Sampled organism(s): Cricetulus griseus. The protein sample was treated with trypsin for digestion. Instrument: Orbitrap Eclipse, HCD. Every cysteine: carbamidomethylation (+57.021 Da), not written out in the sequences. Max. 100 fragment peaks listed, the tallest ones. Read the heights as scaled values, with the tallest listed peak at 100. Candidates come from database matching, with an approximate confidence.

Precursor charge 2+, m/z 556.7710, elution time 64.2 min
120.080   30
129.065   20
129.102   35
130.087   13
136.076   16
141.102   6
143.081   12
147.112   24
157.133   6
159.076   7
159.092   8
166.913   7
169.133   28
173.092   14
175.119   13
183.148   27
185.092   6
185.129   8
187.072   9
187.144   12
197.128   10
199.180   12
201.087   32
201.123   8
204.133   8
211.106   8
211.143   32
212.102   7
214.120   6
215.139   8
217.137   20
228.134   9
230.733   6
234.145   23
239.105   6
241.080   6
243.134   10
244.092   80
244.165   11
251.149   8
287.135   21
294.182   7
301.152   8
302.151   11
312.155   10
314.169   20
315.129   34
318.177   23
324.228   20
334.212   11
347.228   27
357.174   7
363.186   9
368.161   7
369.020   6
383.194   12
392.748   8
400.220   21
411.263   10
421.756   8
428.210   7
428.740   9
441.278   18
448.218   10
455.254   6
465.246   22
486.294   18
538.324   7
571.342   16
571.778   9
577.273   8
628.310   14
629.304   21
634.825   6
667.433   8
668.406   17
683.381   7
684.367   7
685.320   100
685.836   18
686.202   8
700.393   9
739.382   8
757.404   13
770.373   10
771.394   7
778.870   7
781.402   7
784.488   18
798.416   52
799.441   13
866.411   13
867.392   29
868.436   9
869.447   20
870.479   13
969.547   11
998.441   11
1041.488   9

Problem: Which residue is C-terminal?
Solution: K = lysine.

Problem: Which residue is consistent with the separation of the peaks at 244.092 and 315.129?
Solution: The interval measures 71.037 and matches alanine (A), residue mass 71.037.

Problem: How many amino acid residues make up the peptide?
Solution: It has 11 residues.

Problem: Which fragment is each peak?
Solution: 147.112 = y1, 204.133 = y2, 318.177 = y3, 465.246 = y4, 628.310 = y5, 685.320 = y6, 798.416 = y7, 869.447 = y8, 1041.488 = y10, 129.065 = b2, 244.092 = b3, 315.129 = b4, 428.210 = b5, 129.102 = y1-H2O, 130.087 = y1-NH3, 301.152 = y3-NH3, 448.218 = y4-NH3, 781.402 = y7-NH3, 287.135 = a4, 400.220 = a5, 357.174 = int. GDAL, 368.161 = int. GYF, 120.080 = immonium F, 136.076 = immonium Y

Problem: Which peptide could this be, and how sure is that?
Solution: AGDALGYFNGK - near certain

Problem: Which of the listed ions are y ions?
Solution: y1, y2, y3, y4, y5, y6, y7, y8 and y10.

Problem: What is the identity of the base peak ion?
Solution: The ion y6 accounts for m/z 685.320: the last 6 residues (GYFNGK), charge 1+.

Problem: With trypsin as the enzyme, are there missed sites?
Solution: Missed sites: 0.